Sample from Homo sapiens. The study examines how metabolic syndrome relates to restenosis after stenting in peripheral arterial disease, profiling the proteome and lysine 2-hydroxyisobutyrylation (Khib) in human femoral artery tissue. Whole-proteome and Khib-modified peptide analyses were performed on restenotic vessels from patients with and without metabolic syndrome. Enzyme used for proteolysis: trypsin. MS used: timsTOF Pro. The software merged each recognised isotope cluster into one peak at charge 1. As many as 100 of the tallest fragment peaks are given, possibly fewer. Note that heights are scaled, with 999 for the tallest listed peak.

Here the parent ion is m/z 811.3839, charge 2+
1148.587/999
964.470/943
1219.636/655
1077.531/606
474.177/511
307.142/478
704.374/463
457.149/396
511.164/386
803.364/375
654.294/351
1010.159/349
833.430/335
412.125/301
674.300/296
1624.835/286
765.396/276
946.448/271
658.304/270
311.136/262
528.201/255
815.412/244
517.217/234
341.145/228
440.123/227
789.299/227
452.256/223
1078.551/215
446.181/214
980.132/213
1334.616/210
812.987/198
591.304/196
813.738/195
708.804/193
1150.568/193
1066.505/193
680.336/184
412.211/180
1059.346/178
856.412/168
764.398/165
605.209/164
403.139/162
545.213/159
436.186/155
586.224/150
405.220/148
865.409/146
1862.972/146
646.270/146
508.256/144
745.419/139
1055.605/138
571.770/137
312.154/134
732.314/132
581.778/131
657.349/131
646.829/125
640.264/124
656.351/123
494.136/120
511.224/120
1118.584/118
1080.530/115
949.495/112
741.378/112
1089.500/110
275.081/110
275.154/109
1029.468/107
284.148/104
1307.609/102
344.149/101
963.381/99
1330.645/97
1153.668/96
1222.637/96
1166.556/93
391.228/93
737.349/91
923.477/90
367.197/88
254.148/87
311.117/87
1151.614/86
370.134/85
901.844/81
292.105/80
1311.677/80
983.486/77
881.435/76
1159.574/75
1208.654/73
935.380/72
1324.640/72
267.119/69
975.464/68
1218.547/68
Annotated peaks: {"y5": 591.304, "y6": 704.374, "y7": 833.430, "y8": 964.470, "y9": 1077.531, "y10": 1148.587, "y11": 1219.636, "b3": 275.081, "b4": 403.139, "b5": 474.177, "b6": 545.213, "b7": 658.304, "y7-H2O": 815.412, "y8-H2O": 946.448, "y12-NH3": 1330.645, "b5-NH3": 457.149, "a5": 446.181, "a6": 517.217}
Match: CGNQAAIMELDDTLK
Probability correct: 99%
Calculated monoisotopic mass: 1620.7487 Da